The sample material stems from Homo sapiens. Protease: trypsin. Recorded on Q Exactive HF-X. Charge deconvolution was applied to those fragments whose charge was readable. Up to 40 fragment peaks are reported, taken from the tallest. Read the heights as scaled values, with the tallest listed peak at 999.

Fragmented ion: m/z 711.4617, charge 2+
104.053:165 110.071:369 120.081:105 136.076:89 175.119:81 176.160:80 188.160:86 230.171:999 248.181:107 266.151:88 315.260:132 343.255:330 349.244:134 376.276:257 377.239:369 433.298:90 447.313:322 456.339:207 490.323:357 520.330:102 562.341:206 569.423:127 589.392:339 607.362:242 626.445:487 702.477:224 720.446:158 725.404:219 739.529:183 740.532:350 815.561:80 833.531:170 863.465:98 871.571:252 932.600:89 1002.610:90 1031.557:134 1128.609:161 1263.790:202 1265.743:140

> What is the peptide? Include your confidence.
(+229.16)-FLVLISSGK(+229.16)
P(correct): 99%

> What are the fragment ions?
* 230.171 = tag ion
* 377.239 = b1
* 490.323 = b2
* 589.392 = b3
* 376.276 = y1
* 607.362 = y4
* 702.477 = b4
* 833.531 = y6
* 720.446 = y5
* 349.244 = a1
* 120.081 = Imm-F
* 520.330 = y3
* 433.298 = y2
* 932.600 = y7
* 815.561 = b5

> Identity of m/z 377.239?
m/z 377.239 is labelled b1, which refers to the first residue (F), charge 1+.

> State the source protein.
Collagen alpha-3(VI) chain (COL6A3, P12111), residues 1339 to 1347.